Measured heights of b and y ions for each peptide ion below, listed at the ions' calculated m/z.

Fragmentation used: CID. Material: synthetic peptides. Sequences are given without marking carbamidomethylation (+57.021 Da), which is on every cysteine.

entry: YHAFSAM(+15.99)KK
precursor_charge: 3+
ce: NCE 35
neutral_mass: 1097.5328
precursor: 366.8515
mz: [147.113, 211.625, 247.144, 275.208, 290.660, 301.130, 303.637, 339.156, 372.167, 399.713, 422.243, 468.242, 476.721, 493.280, 519.235, 580.312, 606.267, 727.381]
intensity: [3, 3, 2, 3, 12, 58, 3, 2, 3, 100, 10, 70, 3, 13, 5, 17, 3, 3]
label: ["y(1)", "y(3) 2+", "y(4) 2+", "y(2)", "y(5) 2+", "b(2)", "b(5) 2+", "b(6) 2+", "b(3)", "y(7) 2+", "y(3)", "y(8) 2+", "b(8) 2+", "y(4)", "b(4)", "y(5)", "b(5)", "y(6)"]

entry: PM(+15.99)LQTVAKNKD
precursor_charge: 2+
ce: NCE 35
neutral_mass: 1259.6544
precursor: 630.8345
mz: [245.095, 262.140, 358.180, 376.183, 443.247, 486.238, 504.278, 508.790, 564.316, 575.315, 582.308, 587.286, 674.383, 686.354, 757.391, 775.431, 885.486, 903.489, 999.529, 1016.573]
intensity: [12, 5, 7, 5, 5, 12, 7, 7, 100, 16, 14, 12, 7, 9, 7, 12, 14, 5, 7, 16]
label: ["b(2)", "y(2)", "b(3)", "y(3)", "b(8) 2+", "b(4)", "y(4)", "y(9) 2+", "b(10) 2+", "y(5)", "y(10) 2+", "b(5)", "y(6)", "b(6)", "b(7)", "y(7)", "b(8)", "y(8)", "b(9)", "y(9)"]

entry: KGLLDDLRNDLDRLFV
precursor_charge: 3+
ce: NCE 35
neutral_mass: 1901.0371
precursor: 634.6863
mz: [264.163, 265.155, 299.208, 325.187, 378.239, 381.729, 412.292, 439.243, 456.269, 496.264, 513.291, 527.319, 534.340, 570.804, 574.315, 630.857, 642.346, 649.367, 684.859, 688.370, 745.884, 755.430, 762.451, 762.910, 802.426, 819.452, 858.968, 877.478, 887.478, 892.986, 911.531, 991.521, 1025.574, 1140.601]
intensity: [1, 4, 4, 1, 1, 4, 7, 2, 4, 3, 5, 11, 38, 19, 6, 1, 26, 4, 8, 42, 45, 4, 31, 21, 28, 4, 12, 5, 100, 19, 2, 6, 2, 2]
label: ["b(5) 2+", "y(2)", "b(3)", "y(5) 2+", "y(3)", "y(6) 2+", "b(4)", "y(7) 2+", "b(8) 2+", "y(8) 2+", "b(9) 2+", "b(5)", "y(4)", "b(10) 2+", "y(9) 2+", "y(10) 2+", "b(6)", "y(5)", "b(12) 2+", "y(11) 2+", "y(12) 2+", "b(7)", "y(6)", "b(13) 2+", "y(13) 2+", "b(14) 2+", "y(14) 2+", "y(7)", "y(15) 2+", "b(15) 2+", "b(8)", "y(8)", "b(9)", "b(10)"]

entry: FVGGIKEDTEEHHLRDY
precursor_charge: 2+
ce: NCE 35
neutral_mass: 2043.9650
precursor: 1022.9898
mz: [361.187, 453.209, 474.271, 549.752, 566.293, 600.276, 602.366, 603.288, 657.789, 703.352, 722.310, 731.409, 740.347, 786.358, 796.889, 840.411, 842.900, 846.436, 871.411, 874.939, 899.921, 932.453, 947.483, 949.456, 969.454, 1076.526, 1098.496, 1199.544, 1205.568, 1314.571, 1342.627, 1443.614, 1479.686, 1571.708, 1592.770, 1798.835]
intensity: [3, 15, 7, 9, 23, 8, 4, 4, 2, 54, 3, 13, 1, 30, 2, 70, 13, 49, 14, 38, 78, 100, 3, 11, 41, 11, 13, 86, 22, 49, 35, 51, 22, 31, 15, 5]
label: ["b(4)", "y(3)", "b(5)", "y(8) 2+", "y(4)", "y(9) 2+", "b(6)", "b(11) 2+", "y(10) 2+", "y(5)", "y(11) 2+", "b(7)", "b(13) 2+", "y(12) 2+", "b(14) 2+", "y(6)", "y(13) 2+", "b(8)", "y(14) 2+", "b(15) 2+", "y(15) 2+", "b(16) 2+", "b(9)", "y(16) 2+", "y(7)", "b(10)", "y(8)", "y(9)", "b(11)", "y(10)", "b(12)", "y(11)", "b(13)", "y(12)", "b(14)", "y(15)"]

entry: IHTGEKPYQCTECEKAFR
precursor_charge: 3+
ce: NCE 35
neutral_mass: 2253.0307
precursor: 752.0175
mz: [251.150, 352.198, 393.224, 520.745, 521.319, 538.262, 600.760, 607.785, 650.362, 658.309, 664.790, 666.357, 722.830, 746.321, 794.848, 802.845, 810.393, 858.895, 867.367, 923.417, 926.473, 931.414, 939.435, 951.927, 1002.451, 1040.483, 1054.532, 1200.514, 1588.688]
intensity: [9, 2, 2, 3, 4, 2, 2, 2, 3, 2, 2, 3, 5, 7, 11, 2, 6, 14, 2, 4, 2, 2, 3, 34, 100, 5, 1, 4, 2]
label: ["b(2)", "b(3)", "y(3)", "y(8) 2+", "y(4)", "b(5)", "y(9) 2+", "b(10) 2+", "y(5)", "b(11) 2+", "y(10) 2+", "b(6)", "b(12) 2+", "y(11) 2+", "y(12) 2+", "b(13) 2+", "y(6)", "y(13) 2+", "b(14) 2+", "y(14) 2+", "b(8)", "b(15) 2+", "y(7)", "y(15) 2+", "y(16) 2+", "y(8)", "b(9)", "y(9)", "y(12)"]